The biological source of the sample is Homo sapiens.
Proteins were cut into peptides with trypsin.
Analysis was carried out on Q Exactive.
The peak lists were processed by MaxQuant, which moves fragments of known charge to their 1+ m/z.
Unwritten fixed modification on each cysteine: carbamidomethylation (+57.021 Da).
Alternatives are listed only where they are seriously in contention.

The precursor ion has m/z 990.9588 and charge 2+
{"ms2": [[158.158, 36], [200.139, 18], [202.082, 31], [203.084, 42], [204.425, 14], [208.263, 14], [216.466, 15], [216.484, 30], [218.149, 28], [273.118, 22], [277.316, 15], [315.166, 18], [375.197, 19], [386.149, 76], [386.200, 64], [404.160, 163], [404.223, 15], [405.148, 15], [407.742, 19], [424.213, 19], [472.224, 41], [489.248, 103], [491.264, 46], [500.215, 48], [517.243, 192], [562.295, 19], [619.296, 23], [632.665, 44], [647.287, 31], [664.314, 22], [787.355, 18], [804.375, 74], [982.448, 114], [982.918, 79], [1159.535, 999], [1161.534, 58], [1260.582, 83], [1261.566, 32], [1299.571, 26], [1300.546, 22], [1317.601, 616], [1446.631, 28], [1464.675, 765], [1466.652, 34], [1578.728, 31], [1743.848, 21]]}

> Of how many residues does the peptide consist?
Number of residues: 18.

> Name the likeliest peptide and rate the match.
1. MASNIFGTPEENQASWAK	near certain, 99%

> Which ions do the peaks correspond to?
* 218.149 = y2
* 404.223 = y3
* 491.264 = y4
* 562.295 = y5
* 1159.535 = y10
* 1260.582 = y11
* 1317.601 = y12
* 1464.675 = y13
* 203.084 = b2
* 404.160 = b4
* 517.243 = b5
* 664.314 = b6
* 200.139 = y2-18
* 386.149 = b4-18
* 500.215 = b5-17
* 647.287 = b6-17
* 804.375 = b8-18
* 489.248 = a5
* 982.448 = p-17(2+)
* 202.082 = int(SN)
* 273.118 = int(ASN)
* 315.166 = int(SNI)
* 386.200 = int(ASNI)

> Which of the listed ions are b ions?
b2, b4, b5 and b6.

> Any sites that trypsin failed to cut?
Missed sites: 0.